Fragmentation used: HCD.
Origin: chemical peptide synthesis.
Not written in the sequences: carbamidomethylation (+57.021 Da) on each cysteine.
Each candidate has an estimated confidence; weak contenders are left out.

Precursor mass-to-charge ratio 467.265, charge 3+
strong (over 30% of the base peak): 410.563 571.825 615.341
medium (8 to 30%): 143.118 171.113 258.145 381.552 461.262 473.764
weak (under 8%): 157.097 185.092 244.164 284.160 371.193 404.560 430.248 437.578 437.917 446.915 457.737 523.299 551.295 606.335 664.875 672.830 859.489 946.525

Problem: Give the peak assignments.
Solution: y2 +PK 244.164; y7 859.489; y7++ 430.248; y8 +S 946.525; y8++ 473.764; y9++ +V 523.299; y10++ +P 571.825; y10+++ 381.552; y11++ +S 615.341; y11+++ 410.563; y12++ +V 664.875; b2 +AV 171.113; b3 +S 258.145; y11-H2O++ 606.335; a2 143.118; prec-H2O+++ 461.262; int(SP-CO) 157.097; int(SP) 185.092; int(VSP) 284.160; int(SPVS) 371.193

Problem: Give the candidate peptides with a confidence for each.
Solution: AVSPVSPPQHRPK
Confidence: confident, 99%